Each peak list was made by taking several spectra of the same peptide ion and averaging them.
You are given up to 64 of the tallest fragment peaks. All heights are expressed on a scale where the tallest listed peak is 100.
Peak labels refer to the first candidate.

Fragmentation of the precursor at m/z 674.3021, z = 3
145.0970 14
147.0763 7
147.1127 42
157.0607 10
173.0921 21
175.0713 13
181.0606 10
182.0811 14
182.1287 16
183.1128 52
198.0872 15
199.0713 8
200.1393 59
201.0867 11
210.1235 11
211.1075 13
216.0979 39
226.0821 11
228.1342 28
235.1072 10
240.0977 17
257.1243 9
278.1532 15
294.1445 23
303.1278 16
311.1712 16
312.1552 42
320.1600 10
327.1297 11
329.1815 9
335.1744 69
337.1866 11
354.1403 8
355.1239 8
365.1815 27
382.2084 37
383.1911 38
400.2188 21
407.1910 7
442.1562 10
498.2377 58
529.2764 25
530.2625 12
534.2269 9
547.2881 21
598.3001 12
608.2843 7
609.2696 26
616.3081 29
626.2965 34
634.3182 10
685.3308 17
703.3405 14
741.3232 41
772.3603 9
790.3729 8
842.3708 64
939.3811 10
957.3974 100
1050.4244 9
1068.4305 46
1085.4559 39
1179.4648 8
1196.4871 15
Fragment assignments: y1 (147.1127), y2 (278.1532), y3 (335.1744), y4 (498.2377), y5 (626.2965), y6 (741.3232), y7 (842.3708), y8 (957.3974), y9 (1085.4559), b2 (228.1342), b3 (329.1815), b4 (400.2188), b5 (547.2881), b6 (634.3182), y5-NH3 (609.2696), y8-H2O (939.3811), y9-NH3 (1068.4305), y9-H2O++ (534.2269), y10-NH3 (1196.4871), b2-H2O (210.1235), b2-NH3 (211.1075), b3-H2O (311.1712), b3-NH3 (312.1552), b4-H2O (382.2084), b4-NH3 (383.1911), b5-H2O (529.2764), b5-NH3 (530.2625), b6-H2O (616.3081), b7-H2O (703.3405), b8-H2O (790.3729), a2 (200.1393), int(TA-CO) (145.0970), int(SS-CO) (147.0763), int(SS-H2O) (157.0607), int(TA) (173.0921), int(SS) (175.0713), int(SQ-H2O) (198.0872), int(SQ) (216.0979), int(FS) (235.1072), int(QQ) (257.1243), int(SSQ) (303.1278), int(TAF) (320.1600), int(TAFS) (407.1910)
Likeliest peptide: QVTAFSSSQQDTDQYGMK [99%]
Elemental formula: C84H129N23O33S

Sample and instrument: Material from Escherichia coli was analysed. Precursor fragmentation: HCD.